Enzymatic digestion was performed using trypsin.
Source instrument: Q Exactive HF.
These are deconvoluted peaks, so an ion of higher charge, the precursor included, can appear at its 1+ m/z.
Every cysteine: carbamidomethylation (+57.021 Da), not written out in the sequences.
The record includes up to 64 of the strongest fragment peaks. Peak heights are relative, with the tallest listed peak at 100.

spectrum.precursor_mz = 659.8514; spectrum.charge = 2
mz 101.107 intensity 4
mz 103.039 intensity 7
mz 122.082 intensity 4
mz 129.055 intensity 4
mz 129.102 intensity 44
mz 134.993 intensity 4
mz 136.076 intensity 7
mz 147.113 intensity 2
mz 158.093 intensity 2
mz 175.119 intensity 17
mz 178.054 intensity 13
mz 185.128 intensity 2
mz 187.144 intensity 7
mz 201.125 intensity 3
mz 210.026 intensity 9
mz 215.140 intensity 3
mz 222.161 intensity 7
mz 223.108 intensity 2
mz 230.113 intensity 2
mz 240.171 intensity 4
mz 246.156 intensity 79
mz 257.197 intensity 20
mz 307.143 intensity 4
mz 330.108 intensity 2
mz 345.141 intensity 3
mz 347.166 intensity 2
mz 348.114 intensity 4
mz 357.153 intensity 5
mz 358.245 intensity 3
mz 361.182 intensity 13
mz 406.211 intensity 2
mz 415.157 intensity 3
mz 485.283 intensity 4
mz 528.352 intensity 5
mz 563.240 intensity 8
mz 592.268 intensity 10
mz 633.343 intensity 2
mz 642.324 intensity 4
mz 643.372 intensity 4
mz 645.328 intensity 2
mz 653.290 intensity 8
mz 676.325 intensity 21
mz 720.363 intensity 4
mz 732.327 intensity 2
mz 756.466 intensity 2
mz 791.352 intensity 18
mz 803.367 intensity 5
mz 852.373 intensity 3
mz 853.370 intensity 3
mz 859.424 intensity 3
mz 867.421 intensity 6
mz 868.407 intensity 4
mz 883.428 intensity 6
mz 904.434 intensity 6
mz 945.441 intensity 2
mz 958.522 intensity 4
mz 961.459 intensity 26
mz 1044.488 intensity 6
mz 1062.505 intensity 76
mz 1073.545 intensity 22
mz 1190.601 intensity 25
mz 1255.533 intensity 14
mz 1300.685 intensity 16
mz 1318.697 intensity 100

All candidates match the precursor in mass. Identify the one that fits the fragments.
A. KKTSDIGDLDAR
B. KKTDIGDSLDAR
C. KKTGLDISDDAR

Select C (KKTGLDISDDAR). A count of matched b and y ions gives 10 for A, 12 for B and 17 for C.

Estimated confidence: 0.99
Matched peaks:
| m/z | ion |
|---|---|
| 1318.697 | p |
| 246.156 | y2 |
| 1062.505 | y10 |
| 961.459 | y9 |
| 1190.601 | y11 |
| 1073.545 | b10 |
| 676.325 | y6 |
| 257.197 | b2 |
| 791.352 | y7 |
| 175.119 | y1 |
| 361.182 | y3 |
| 563.240 | y5 |
| 1044.488 | y10-H2O |
| 904.434 | y8 |
| 528.352 | b5 |
| 240.171 | b2-NH3 |
| 643.372 | b6 |
| 958.522 | b9 |
| 101.107 | a1 |
| 358.245 | b3 |
| 201.125 | internal-IS |
| 158.093 | y1-NH3 |
| 756.466 | b7 |